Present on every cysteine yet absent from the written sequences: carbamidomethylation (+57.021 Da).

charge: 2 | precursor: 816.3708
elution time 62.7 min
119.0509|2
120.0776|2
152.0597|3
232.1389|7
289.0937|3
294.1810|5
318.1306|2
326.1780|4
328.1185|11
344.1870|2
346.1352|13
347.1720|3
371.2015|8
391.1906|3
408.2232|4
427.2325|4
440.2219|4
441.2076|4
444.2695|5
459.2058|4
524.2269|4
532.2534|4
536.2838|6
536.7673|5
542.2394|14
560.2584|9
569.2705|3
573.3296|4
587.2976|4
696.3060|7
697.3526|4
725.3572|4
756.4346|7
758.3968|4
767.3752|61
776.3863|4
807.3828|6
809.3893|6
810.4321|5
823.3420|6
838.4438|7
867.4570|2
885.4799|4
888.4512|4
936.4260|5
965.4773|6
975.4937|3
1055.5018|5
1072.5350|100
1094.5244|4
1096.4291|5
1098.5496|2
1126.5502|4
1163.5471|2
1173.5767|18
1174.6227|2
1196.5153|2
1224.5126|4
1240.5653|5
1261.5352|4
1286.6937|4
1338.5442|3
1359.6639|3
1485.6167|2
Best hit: RVDS[Phospho]EGVLCGANFK
Estimated confidence: 0.90
PTMs: phosphorylation on S4 | Chemical formula: C65H107N20O25PS | Mass error: +5.9 ppm | Intensity explained: 38% | Cleavages seen: 9 of 13 | Neutral mass: 1630.727 Da | Cleavage: one end was not made by the enzyme
Peak annotations: {"int. CGA": 289.0937, "y2": 294.1810, "b3": 371.2015, "y3-NH3": 391.1906, "y3": 408.2232, "b4-H3PO4": 440.2219, "y5": 536.2838, "b5-H3PO4": 569.2705, "y6": 696.3060, "b7-H3PO4": 725.3572, "prec-H3PO4(2+)": 767.3752, "y7": 809.3893, "b7": 823.3420, "b8-H3PO4": 838.4438, "b8": 936.4260, "y9": 965.4773, "b10-H3PO4": 1055.5018, "y10": 1094.5244, "b9": 1096.4291, "b11-H3PO4": 1126.5502, "y11-H3PO4": 1163.5471, "a11": 1196.5153, "b11": 1224.5126, "b12-H3PO4": 1240.5653, "y11": 1261.5352, "b12": 1338.5442, "b13": 1485.6167}

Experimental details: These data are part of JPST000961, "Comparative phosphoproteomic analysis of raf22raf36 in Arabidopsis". The sample analysed here came from Arabidopsis thaliana. The peptides result from digestion with trypsin. Instrument used: TripleTOF 5600.